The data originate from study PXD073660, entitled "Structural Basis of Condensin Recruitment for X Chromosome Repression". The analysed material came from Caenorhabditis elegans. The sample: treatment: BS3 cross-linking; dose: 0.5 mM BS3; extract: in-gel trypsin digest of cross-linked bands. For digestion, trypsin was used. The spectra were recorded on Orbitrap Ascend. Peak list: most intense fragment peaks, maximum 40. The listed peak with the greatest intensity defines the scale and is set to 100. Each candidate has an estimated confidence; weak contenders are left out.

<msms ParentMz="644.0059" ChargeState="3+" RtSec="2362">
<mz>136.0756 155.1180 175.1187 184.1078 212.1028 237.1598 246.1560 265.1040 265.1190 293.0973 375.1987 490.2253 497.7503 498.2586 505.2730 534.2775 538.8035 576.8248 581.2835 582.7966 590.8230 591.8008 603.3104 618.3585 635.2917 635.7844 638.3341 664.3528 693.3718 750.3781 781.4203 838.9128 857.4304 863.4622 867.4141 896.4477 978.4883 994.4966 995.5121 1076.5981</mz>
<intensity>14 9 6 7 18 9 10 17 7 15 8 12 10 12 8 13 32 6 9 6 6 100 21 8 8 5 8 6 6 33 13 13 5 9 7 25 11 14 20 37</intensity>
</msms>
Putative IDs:
  (+26)-VKNQKAEQDLFIDEAR (prob. 0.85)
  other (prob. 0.15)
Mods: an acetaldehyde adduct on the N-terminus; Matched intensity: 28%; Bond coverage: 9 of 15; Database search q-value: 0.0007; Source protein: Condensin complex subunit dpy-26 (dpy-26, G5EGE9); Species: Caenorhabditis elegans; Neutral mass: 1928.996 Da; Residues the ladder does not order: V1-K2, N3-Q8
Peak labels:
- y1 +R, 175.1187
- y2 +A, 246.1560
- y3 +E, 375.1987
- y4 +D, 490.2253
- y5 +I, 603.3104
- y6 +F, 750.3781
- y7 +L, 863.4622
- y8 +D, 978.4883
- y14^2+, 838.9128
- b9^2+, 534.2775
- b10^2+ +L, 590.8230
- b11^2+ +F, 664.3528
- b2-17, 237.1598
- prec-17^3+, 638.3341